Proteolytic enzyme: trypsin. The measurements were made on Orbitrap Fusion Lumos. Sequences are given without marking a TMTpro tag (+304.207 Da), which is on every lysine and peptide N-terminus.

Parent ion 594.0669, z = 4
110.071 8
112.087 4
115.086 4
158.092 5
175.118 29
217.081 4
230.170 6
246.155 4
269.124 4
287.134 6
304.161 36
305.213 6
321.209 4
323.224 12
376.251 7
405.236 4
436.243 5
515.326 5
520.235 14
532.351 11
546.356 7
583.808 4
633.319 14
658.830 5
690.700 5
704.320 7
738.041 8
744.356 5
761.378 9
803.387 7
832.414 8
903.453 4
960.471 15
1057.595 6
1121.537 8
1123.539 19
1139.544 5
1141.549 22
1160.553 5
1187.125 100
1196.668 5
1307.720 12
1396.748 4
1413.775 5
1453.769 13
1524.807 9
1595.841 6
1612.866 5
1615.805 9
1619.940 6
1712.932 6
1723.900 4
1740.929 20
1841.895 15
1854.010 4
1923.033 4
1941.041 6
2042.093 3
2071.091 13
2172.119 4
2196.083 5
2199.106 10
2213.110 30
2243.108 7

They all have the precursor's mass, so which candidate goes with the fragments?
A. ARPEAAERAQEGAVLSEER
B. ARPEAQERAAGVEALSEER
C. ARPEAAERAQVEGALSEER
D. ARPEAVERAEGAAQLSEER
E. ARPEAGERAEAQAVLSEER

(D)
Matched b and y ions: 13 for A, 13 for B, 15 for C, 22 for D and 13 for E.

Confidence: very strong
Identified fragments:
175.12 y1
304.16 y2
520.24 y4
633.32 y5
761.38 y6
832.41 y7
903.45 y8
960.47 y9
1160.55 y11
658.83 y12^2
1615.81 y15
1841.90 y17
376.25 b1
532.35 b2
1057.60 b7
405.24 b8^3
1413.78 b10
1612.87 b13
1740.93 b14
1854.01 b15
1941.04 b16
690.70 b17^3
158.09 y1-17
287.13 y2-17
744.36 y6-17
515.33 b2-17
1196.67 b8-17
1396.75 b10-17
1453.77 b11-17
1524.81 b12-17
1595.84 b13-17
1723.90 b14-17
1923.03 b16-18
1712.93 a14
1187.13 precursor^2
217.08 SE internal
112.09 R-17 immonium
305.21 whole tag